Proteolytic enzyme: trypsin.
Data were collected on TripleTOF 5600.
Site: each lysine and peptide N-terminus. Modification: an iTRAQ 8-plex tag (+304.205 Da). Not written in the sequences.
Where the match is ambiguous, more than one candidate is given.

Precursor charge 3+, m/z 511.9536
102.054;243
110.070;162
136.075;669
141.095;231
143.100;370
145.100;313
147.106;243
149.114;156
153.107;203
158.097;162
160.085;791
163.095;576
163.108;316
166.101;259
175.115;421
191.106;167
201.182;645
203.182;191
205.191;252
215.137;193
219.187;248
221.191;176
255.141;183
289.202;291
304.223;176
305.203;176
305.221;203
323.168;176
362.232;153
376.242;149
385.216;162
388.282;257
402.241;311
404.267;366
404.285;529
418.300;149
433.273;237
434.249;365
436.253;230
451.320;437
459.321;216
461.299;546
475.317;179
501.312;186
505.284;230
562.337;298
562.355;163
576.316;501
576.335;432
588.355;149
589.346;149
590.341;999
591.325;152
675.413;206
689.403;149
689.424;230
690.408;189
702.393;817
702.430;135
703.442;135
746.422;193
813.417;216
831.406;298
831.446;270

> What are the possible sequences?
* VGEIEGGSVNLR 0.99

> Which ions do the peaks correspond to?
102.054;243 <E immonium>
110.070;162 <n/a>
136.075;669 <n/a>
141.095;231 <n/a>
143.100;370 <n/a>
145.100;313 <n/a>
147.106;243 <n/a>
149.114;156 <n/a>
153.107;203 <n/a>
158.097;162 <n/a>
160.085;791 <n/a>
163.095;576 <n/a>
163.108;316 <n/a>
166.101;259 <n/a>
175.115;421 <y1+>
191.106;167 <n/a>
201.182;645 <n/a>
203.182;191 <n/a>
205.191;252 <n/a>
215.137;193 <n/a>
219.187;248 <n/a>
221.191;176 <n/a>
255.141;183 <n/a>
289.202;291 <n/a>
304.223;176 <n/a>
305.203;176 <n/a>
305.221;203 <n/a>
323.168;176 <n/a>
362.232;153 <n/a>
376.242;149 <n/a>
385.216;162 <y3-NH3+>
388.282;257 <n/a>
402.241;311 <y3+>
404.267;366 <n/a>
404.285;529 <b1+>
418.300;149 <n/a>
433.273;237 <n/a>
434.249;365 <n/a>
436.253;230 <n/a>
451.320;437 <n/a>
459.321;216 <n/a>
461.299;546 <b2+>
475.317;179 <n/a>
501.312;186 <y4+>
505.284;230 <n/a>
562.337;298 <n/a>
562.355;163 <a3+>
576.316;501 <n/a>
576.335;432 <n/a>
588.355;149 <y5+>
589.346;149 <n/a>
590.341;999 <b3+>
591.325;152 <n/a>
675.413;206 <n/a>
689.403;149 <n/a>
689.424;230 <n/a>
690.408;189 <n/a>
702.393;817 <y7+>
702.430;135 <n/a>
703.442;135 <b4+>
746.422;193 <n/a>
813.417;216 <y8-H2O+>
831.406;298 <n/a>
831.446;270 <y8+>

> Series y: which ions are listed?
y1, y3, y4, y5, y7 and y8.